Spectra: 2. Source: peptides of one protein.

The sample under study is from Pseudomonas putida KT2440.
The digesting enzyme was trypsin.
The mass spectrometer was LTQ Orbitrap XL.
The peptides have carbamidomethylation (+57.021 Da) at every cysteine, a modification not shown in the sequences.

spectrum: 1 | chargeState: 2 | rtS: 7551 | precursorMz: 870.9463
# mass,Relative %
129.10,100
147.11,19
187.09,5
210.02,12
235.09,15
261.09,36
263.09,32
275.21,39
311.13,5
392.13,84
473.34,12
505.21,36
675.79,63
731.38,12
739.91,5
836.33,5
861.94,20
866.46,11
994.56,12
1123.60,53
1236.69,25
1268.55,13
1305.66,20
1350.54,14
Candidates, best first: {"MMELIEKDYDVVKK": "99%"}
Fragment assignments:
| m/z | ion |
|---|---|
| 129.10 | y1-18 |
| 147.11 | y1 |
| 235.09 | a2 |
| 261.09 | internal ME |
| 263.09 | b2 |
| 275.21 | y2 |
| 392.13 | b3 |
| 473.34 | y4 |
| 505.21 | b4 |
| 739.91 | y12^2 |
| 861.94 | precursor-18^2 |
| 866.46 | y7 |
| 994.56 | y8 |
| 1123.60 | y9 |
| 1236.69 | y10 |
| 1268.55 | b10 |

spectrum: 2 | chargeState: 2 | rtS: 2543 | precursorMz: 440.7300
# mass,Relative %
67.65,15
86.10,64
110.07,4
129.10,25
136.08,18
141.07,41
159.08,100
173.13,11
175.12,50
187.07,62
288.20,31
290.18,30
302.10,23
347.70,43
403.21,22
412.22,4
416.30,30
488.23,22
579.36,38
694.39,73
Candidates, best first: {"GEDYKLR": "99%"}
Fragment assignments:
| m/z | ion |
|---|---|
| 86.10 | Imm-L/I |
| 136.08 | Imm-Y |
| 159.08 | a2 |
| 175.12 | y1 |
| 187.07 | b2 |
| 288.20 | y2 |
| 290.18 | y4^2 |
| 302.10 | b3 |
| 347.70 | y5^2 |
| 403.21 | y6-18^2 |
| 412.22 | y6^2 |
| 416.30 | y3 |
| 579.36 | y4 |
| 694.39 | y5 |

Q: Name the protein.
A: Threonine--tRNA ligase (thrS, Q88K27).

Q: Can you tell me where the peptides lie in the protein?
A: MMELIEKDYDVVKK (124-137), GEDYKLR (152-158).

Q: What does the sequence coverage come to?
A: Of the 640 residues in the protein, the peptides cover 21, or 3%.